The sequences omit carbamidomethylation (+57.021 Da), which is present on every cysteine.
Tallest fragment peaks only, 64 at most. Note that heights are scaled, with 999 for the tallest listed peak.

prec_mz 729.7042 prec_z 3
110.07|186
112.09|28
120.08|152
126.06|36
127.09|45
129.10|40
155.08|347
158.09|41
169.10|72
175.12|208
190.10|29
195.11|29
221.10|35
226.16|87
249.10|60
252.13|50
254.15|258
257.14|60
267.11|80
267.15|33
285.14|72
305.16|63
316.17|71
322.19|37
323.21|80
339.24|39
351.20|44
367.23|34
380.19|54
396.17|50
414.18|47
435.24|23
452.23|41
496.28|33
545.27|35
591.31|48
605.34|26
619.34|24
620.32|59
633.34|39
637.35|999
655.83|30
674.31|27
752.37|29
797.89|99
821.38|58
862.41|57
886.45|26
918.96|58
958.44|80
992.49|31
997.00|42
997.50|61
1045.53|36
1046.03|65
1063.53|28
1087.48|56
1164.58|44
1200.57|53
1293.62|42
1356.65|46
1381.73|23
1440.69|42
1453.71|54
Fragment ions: 110.07 immonium H | 112.09 immonium R-NH3 | 120.08 immonium F | 127.09 internal PG-CO | 155.08 internal PG | 158.09 y1-NH3 | 169.10 internal PA | 175.12 y1 | 195.11 b2 | 249.10 internal EH-H2O | 252.13 b3 | 254.15 internal PGV | 257.14 internal HF-CO | 267.11 internal EH | 285.14 internal HF | 305.16 y2-NH3 | 316.17 internal PAF | 322.19 y2 | 323.21 a4 | 351.20 b4 | 367.23 internal PGVL | 380.19 internal LEH | 396.17 internal EHF-H2O | 414.18 internal EHF | 452.23 y3-NH3 | 496.28 internal PGVLE | 545.27 b10-H2O++ | 591.31 y10++ | 620.32 y5-NH3 | 633.34 internal PGVLEH | 637.35 y5 | 655.83 y11++ | 752.37 y6 | 797.89 y13++ | 862.41 y14++ | 918.96 y15++ | 992.49 y8-NH3 | 997.00 y17++ | 997.50 y17++ iso1 | 1045.53 y18++ | 1046.03 y18++ iso1 | 1063.53 y9-NH3 | 1164.58 y10-NH3 | 1293.62 y11-NH3 | 1440.69 y12-NH3
Best hit: PPGVLEHFETATRDPAFFR
Estimated confidence: 0.99
Molecular formula: C101H147N27O28 | Calculated mass: 2186.0909 Da | Mass error: -0.1 ppm | Share of listed intensity explained: 84% | Backbone bonds with an ion: 12 of 18 | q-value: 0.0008 | Observed mass: 2186.091 Da | Stretches of unproven order: H7-F8, T10-R13, P15-F17

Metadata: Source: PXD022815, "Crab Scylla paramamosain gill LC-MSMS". This one is from Scylla paramamosain. The digestion used trypsin. MS2 spectra: HCD, acquired on Orbitrap Fusion Lumos.